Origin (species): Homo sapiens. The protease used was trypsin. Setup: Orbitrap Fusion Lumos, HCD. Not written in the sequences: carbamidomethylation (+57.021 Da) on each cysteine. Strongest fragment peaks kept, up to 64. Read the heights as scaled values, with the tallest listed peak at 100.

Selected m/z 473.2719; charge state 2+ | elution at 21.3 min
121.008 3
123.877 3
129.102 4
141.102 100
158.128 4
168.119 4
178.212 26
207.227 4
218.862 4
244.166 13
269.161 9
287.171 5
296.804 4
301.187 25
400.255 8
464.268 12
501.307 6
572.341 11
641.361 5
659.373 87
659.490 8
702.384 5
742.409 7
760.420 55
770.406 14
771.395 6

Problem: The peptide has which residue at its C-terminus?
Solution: Lysine, symbol K.

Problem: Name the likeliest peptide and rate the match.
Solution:
1. GKTLSSQPK - 99%

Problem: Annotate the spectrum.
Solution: {"y2": 244.166, "y6": 659.373, "y7": 760.420, "b3": 287.171, "b4": 400.255, "b7": 702.384, "y1-H2O": 129.102, "y6-H2O": 641.361, "y7-H2O": 742.409, "b3-H2O": 269.161, "a2": 158.128, "prec-H2O^2+": 464.268}

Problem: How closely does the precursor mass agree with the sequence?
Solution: A theoretical m/z of 473.2718 puts the error at +0.2 ppm.

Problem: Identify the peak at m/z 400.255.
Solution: That peak, m/z 400.255, is b4: the first 4 residues (GKTL), charge 1+.